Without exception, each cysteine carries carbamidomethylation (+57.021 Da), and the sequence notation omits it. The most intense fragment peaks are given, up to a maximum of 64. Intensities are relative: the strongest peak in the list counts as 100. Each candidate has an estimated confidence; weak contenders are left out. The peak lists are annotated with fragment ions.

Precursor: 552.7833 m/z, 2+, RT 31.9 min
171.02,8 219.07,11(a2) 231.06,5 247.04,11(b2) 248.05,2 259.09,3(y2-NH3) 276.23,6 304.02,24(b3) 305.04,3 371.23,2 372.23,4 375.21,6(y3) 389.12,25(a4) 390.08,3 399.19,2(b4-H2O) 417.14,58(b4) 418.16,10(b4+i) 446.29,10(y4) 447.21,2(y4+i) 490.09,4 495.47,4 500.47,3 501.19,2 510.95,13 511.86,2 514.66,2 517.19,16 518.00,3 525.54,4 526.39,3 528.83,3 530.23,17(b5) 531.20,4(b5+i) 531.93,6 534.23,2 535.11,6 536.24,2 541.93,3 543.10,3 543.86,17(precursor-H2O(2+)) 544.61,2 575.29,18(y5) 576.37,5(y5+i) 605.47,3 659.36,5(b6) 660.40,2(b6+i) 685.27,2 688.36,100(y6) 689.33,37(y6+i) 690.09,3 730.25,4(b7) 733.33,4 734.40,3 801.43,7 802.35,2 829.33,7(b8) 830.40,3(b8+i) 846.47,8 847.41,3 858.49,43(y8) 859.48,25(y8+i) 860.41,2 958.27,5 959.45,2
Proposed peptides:
- DMGILEAVEK: 0.99
Calculated mass: 1103.5533 Da
Mass error: -1.1 ppm
Share of listed intensity explained: 74%
Bond coverage: 7 of 9
From protein: DUF1858 domain-containing protein (B2M23_14835, A0AAC9QW54)
Protein's organism: Eubacterium limosum
Observed mass: 1103.552 Da
Residues the ladder does not order: D1-M2, E9-K10

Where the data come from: Organism of origin: Eubacterium limosum. Sample details: strain: ATCC 8486; genome: CP019962.1; material: cells; treatment: gamma-butyrobetaine as growth substrate; dose: 50 mM; medium: defined anaerobic low salt medium. For digestion, trypsin was used. Data acquired on Orbitrap Fusion. Fragment m/z values are accurate only to about 0.5.